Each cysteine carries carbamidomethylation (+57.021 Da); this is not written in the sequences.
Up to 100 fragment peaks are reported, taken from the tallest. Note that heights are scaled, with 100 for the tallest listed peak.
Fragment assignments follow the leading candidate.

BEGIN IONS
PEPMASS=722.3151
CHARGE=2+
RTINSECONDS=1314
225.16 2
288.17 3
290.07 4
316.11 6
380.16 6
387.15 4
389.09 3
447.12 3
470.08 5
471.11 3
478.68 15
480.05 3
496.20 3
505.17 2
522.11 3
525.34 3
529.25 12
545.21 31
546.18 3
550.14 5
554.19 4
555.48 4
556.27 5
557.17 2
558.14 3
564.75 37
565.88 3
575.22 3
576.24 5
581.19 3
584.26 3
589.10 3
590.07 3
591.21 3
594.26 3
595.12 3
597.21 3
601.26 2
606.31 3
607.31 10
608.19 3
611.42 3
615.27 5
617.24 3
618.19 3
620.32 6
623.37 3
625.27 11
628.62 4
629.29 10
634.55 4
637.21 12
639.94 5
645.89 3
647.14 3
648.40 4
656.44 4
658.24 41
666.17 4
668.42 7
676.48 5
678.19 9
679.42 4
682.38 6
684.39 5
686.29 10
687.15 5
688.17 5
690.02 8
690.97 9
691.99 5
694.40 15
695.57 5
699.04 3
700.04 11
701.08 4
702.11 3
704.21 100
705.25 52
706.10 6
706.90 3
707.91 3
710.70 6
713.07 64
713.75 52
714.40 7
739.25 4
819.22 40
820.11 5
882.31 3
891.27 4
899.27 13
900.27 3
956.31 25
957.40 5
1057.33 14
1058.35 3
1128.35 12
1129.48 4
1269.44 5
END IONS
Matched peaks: 713.07 = precursor-H2O++; 705.25 = y5; 819.22 = y6; 564.75 = y9++; 545.21 = y4; 956.31 = y7; 478.68 = y7++; 1057.33 = y8; 899.27 = b7; 1128.35 = y9; 529.25 = y8++; 625.27 = b5; 629.29 = y10++; 607.31 = b5-H2O; 316.11 = b2; 706.10 = y5 isotope; 957.40 = y7 isotope; 1269.44 = b10; 820.11 = y6 isotope; 470.08 = b4-H2O; 688.17 = y5-NH3; 739.25 = b6; 387.15 = b3; 1129.48 = y9 isotope; 608.19 = b5-H2O isotope; 288.17 = y2; 597.21 = a5; 900.27 = b7 isotope; 546.18 = y4 isotope; 882.31 = b7-NH3; 1058.35 = y8 isotope
Ranking:
* WEATHNCPCLR	0.99
Chemical formula: C60H90N20O18S2 | Monoisotopic mass: 1442.6183 Da | Precursor mass error: -1.9 ppm | Neutral mass: 1442.616 Da | Order taken from the database: P8-C9

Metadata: Recorded for this sample: run type: standard; material: synthetic tryptic peptide pool. Spectra were recorded on Orbitrap Fusion ETD using CID fragmentation. Fragment m/z values are accurate only to about 0.5. No biological sample was used; the peptides were synthesised.